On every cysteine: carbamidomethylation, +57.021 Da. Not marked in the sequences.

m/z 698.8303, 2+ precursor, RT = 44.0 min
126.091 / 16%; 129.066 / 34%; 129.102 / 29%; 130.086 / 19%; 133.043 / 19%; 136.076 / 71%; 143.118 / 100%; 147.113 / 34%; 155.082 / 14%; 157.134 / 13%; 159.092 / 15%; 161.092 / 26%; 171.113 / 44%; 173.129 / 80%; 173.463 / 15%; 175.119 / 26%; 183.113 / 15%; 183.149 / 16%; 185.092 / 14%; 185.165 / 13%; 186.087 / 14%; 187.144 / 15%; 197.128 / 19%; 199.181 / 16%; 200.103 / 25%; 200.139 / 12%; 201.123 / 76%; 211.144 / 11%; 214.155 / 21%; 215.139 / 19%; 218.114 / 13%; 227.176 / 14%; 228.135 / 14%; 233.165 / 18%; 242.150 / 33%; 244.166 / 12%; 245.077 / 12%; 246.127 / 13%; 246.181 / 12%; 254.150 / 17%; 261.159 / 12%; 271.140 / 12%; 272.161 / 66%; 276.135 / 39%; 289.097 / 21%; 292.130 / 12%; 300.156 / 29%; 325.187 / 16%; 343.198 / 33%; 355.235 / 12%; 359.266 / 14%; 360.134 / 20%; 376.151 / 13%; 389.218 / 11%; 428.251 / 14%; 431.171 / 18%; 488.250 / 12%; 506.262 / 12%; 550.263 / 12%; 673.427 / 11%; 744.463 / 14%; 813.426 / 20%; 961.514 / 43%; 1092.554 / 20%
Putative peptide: SLAAYTAACQAAGAA
Estimated probability: 99%
Modifications: only the fixed ones; Precursor mass error: +0.6 ppm; Share of listed intensity explained: 37%; Precursor neutral mass: 1395.646 Da; Order not shown by the fragments: S1-L2, T6-C9, Q10-A12
Interpreted peaks: 133.043 is C(cam) immonium, 136.076 is Y immonium, 161.092 is y2+, 173.129 is a2+, 183.113 is b2-H2O+, 200.103 is y3-H2O+, 201.123 is b2+, 218.114 is y3+, 244.166 is a3+, 254.150 is b3-H2O+, 271.140 is y4-H2O+, 272.161 is b3+, 325.187 is b4-H2O+, 343.198 is b4+, 360.134 is ACQ internal, 431.171 is AACQ internal, 488.250 is y6+, 506.262 is b5+

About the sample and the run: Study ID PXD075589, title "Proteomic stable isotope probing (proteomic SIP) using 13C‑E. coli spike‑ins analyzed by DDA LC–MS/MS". Experimental condition: organism: mouse gut microbiome with Escherichia coli spike-in; material: feces peptides spiked with E. coli peptides; treatment: 13C-labeled E. coli peptide spike-in; dose: 2 atom% 13C. Cleaved with trypsin. Instrument and fragmentation method: Orbitrap Fusion, HCD.